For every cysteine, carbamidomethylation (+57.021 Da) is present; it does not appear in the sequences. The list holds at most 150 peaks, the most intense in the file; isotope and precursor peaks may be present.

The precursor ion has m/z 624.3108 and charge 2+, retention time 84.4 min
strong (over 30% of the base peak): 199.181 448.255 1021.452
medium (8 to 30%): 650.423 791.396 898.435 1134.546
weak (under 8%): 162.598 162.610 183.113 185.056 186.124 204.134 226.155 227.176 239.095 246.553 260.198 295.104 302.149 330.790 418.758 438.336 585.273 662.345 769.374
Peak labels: {"186.124": "y2-H2O", "199.181": "a2", "204.134": "y2", "227.176": "b2", "302.149": "PFG internal", "448.255": "y4", "662.345": "y6", "791.396": "y7", "1021.452": "y9", "1134.546": "y10"}
First choice: IIDDEVDPFGK (0.99)
Molecular formula: C56H86N12O20; Error: -0.9 ppm; Bonds covered: 6 of 10; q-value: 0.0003; Protein match: LOW QUALITY PROTEIN: microtubule-associated protein 1A-like (LOC113106275, A0A6P6PRR7); Residues the ladder does not order: V6-D7, P8-F9, G10-K11

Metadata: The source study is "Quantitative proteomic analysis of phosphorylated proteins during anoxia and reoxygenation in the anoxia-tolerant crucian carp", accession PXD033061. Sample species: Carassius carassius. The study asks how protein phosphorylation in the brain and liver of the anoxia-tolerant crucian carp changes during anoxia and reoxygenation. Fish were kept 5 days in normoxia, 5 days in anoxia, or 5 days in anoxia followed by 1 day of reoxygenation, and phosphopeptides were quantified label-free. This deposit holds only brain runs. Sample details: material: brain; extract: phosphopeptides (TiO2 enrichment). Proteins were cut into peptides with trypsin. The peptides were measured on Q Exactive.